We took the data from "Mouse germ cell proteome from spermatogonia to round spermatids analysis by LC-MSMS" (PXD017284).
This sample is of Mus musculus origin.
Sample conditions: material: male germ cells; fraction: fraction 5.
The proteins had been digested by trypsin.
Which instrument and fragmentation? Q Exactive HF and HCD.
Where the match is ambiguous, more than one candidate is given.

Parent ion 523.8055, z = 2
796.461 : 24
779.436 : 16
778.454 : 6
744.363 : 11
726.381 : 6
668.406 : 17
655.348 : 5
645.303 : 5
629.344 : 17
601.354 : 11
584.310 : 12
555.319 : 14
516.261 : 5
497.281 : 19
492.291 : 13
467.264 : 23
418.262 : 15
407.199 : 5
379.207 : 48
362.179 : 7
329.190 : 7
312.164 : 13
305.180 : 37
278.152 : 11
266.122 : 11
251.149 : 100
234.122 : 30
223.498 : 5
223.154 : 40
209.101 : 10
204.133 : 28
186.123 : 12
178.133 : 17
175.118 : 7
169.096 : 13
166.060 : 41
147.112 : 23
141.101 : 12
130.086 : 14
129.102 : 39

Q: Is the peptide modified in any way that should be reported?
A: No, nothing to report.

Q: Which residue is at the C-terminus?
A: Lysine (K)

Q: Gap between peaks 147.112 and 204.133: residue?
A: Difference 57.021, in line with glycine (G) (residue mass 57.021).

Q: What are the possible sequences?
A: LHQLHITGK
P(correct): 99%
Not ruled out: nothing close

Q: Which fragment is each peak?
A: b2 (251.149) | b3 (379.207) | a2 (223.154) | y1-H2O (129.102) | y3 (305.180) | y2 (204.133) | y7 (796.461) | y1 (147.112) | y8++ (467.264) | b5 (629.344) | y6 (668.406) | y7-NH3 (779.436) | y4 (418.262) | y1-NH3 (130.086) | y5 (555.319) | b4 (492.291) | y2-H2O (186.123) | HQ internal (266.122) | a5 (601.354) | b3-NH3 (362.179) | y7-H2O (778.454) | HQLH internal (516.261)

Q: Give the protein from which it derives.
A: Sterol regulatory element-binding protein 2 (Srebf2, Q3U1N2), residues 662 to 670.

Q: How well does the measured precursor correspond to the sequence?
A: Using the theoretical m/z of 523.8089, one obtains an error of -6.5 ppm.

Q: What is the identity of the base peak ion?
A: The ion at m/z 251.149 is b2, corresponding to the first 2 residues (LH), charge 1+.

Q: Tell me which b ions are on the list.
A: b2, b3, b4 and b5.